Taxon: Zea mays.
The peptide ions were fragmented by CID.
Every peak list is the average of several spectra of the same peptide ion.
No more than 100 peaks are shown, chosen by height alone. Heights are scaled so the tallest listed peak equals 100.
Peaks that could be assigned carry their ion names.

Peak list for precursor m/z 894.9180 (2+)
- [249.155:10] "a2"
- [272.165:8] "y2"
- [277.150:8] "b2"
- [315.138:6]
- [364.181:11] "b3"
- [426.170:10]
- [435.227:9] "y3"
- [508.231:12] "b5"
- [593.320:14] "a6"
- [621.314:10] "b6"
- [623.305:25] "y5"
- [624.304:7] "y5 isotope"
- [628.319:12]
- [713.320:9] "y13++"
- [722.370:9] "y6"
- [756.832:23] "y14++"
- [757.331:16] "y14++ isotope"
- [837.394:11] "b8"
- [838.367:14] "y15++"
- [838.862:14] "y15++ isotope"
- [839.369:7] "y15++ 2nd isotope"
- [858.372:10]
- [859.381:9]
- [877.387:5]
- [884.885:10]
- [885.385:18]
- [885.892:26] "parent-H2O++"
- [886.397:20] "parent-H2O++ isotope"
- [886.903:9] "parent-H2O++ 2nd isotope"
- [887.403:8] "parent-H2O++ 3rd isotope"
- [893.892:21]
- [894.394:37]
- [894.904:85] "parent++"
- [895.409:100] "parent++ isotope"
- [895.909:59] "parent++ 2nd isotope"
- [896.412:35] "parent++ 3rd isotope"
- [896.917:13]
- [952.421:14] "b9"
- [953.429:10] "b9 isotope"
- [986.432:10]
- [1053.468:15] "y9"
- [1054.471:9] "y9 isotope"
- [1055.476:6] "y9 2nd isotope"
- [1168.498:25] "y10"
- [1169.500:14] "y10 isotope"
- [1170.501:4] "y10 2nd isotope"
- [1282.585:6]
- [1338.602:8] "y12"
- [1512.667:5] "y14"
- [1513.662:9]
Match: IYSSGLDTDDVSTYPR
Match probability: 0.99
Chemical formula: C77H117N19O30 | Monoisotopic mass: 1787.8214 Da | Share of listed intensity explained: 79% | Backbone bonds with an ion: 13 of 15